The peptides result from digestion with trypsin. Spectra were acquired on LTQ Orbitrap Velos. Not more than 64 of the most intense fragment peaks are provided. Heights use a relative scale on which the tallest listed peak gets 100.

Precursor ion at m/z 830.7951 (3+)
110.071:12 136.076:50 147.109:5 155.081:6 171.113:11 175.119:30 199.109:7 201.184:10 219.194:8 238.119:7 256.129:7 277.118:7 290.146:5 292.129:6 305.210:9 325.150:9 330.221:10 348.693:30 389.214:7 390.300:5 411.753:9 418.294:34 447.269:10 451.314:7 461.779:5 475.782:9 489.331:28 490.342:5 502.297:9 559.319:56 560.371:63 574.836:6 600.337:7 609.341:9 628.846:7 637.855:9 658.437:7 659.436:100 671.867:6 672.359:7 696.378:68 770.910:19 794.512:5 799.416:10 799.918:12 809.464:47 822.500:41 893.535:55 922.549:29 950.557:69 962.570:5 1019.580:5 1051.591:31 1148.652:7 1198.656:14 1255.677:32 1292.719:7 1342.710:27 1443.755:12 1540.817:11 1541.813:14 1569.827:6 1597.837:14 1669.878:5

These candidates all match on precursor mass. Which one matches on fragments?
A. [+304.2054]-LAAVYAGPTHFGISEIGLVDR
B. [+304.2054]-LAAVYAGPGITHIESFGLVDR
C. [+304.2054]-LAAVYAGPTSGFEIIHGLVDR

Candidate C, [+304.2054]-LAAVYAGPTSGFEIIHGLVDR. Count of matched b and y ions: 21 for A, 18 for B and 29 for C.

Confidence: confident
Fragment ions: 110.071 [H immonium]; 136.076 [Y immonium]; 155.081 [internal GP]; 171.113 [internal AV]; 175.119 [y1]; 199.109 [internal PT]; 238.119 [internal GPT-H2O]; 256.129 [internal GPT]; 277.118 [internal FE]; 290.146 [y2]; 292.129 [internal YAG]; 305.210 [cleaved tag]; 348.693 [y6^2+]; 389.214 [y3]; 390.300 [a1]; 418.294 [b1]; 461.779 [y8^2+]; 489.331 [b2]; 502.297 [y4]; 559.319 [y5]; 560.371 [b3]; 659.436 [b4]; 671.867 [y12^2+]; 696.378 [y6]; 770.910 [y14^2+]; 794.512 [a5]; 799.416 [y15^2+]; 799.918 [y15^2+ isotope]; 809.464 [y7]; 822.500 [b5]; 893.535 [b6]; 922.549 [y8]; 950.557 [b7]; 1051.591 [y9]; 1148.652 [b9]; 1198.656 [y10]; 1255.677 [y11]; 1292.719 [b11]; 1342.710 [y12]; 1443.755 [y13]; 1540.817 [y14]; 1541.813 [y14 isotope]; 1597.837 [y15]